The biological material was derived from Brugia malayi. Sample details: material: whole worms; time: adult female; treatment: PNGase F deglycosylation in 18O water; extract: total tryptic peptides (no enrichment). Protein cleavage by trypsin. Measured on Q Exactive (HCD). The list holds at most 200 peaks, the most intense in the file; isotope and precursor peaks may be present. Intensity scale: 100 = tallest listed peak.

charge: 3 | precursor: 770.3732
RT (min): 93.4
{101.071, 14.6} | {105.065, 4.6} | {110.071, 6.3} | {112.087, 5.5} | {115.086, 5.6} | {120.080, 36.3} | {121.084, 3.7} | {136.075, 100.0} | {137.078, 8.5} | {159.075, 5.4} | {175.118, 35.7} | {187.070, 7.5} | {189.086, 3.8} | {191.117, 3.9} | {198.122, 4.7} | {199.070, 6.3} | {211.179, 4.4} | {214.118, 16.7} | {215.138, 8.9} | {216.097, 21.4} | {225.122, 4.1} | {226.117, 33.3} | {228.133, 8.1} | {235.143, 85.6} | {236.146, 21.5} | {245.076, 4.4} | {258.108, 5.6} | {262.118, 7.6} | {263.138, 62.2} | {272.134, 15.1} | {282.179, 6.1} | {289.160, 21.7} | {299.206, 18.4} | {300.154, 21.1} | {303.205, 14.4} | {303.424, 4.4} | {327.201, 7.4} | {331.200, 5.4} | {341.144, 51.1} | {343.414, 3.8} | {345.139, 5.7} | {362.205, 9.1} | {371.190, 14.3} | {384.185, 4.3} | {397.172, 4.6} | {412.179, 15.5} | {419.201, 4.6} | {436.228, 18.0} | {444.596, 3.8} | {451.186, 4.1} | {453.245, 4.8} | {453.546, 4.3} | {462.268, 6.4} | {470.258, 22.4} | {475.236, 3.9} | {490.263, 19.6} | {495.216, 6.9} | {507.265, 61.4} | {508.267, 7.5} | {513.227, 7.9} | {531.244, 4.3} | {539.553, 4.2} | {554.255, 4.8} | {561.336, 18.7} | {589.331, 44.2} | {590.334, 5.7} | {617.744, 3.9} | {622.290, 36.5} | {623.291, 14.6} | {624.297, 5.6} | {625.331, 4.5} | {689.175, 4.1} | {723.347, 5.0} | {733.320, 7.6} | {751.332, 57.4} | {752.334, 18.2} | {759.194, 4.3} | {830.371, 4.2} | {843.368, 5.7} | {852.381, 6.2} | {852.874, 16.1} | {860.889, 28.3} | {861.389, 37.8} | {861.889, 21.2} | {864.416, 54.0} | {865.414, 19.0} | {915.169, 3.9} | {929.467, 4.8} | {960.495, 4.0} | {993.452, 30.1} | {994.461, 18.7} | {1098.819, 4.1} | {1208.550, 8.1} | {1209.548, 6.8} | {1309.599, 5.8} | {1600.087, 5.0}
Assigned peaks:
101.071,Q immonium
112.087,R-17 immonium
120.080,F immonium
121.084,F immonium isotope
136.075,Y immonium
137.078,Y immonium isotope
159.075,internal-DA-28
175.118,y1
187.070,internal-DA
189.086,internal-TS
198.122,internal-PQ-28
214.118,internal-VGG
216.097,internal-SQ
226.117,internal-PQ
228.133,internal-GGL
235.143,a2
236.146,a2 isotope
245.076,internal-ED
258.108,internal-QE
262.118,internal-FN
263.138,b2
272.134,y2-17
289.160,y2
327.201,internal-VGGL
341.144,internal-PQD
345.139,internal-SQE
362.205,b3
371.190,internal-QEL
412.179,internal-PQDA
419.201,y3-17
436.228,y3
507.265,y4
508.267,y4 isotope
513.227,internal-PQDAT
561.336,a6
589.331,b6
590.334,b6 isotope
622.290,y5
623.291,y5 isotope
624.297,y5 2nd isotope
733.320,y6-18
751.332,y6
752.334,y6 isotope
852.381,y15-17^2
860.889,y15^2
861.389,y15^2 isotope
861.889,y15^2 2nd isotope
864.416,y7
865.414,y7 isotope
929.467,b9
993.452,y8
994.461,y8 isotope
1208.550,y10
1209.548,y10 isotope
1309.599,y11
Proposed peptide: VYVGGLPQDATSQELEDAFNR
Assignment confidence: 99%
PTMs: none
Precursor error: +0.3 ppm
Matched intensity: 81%
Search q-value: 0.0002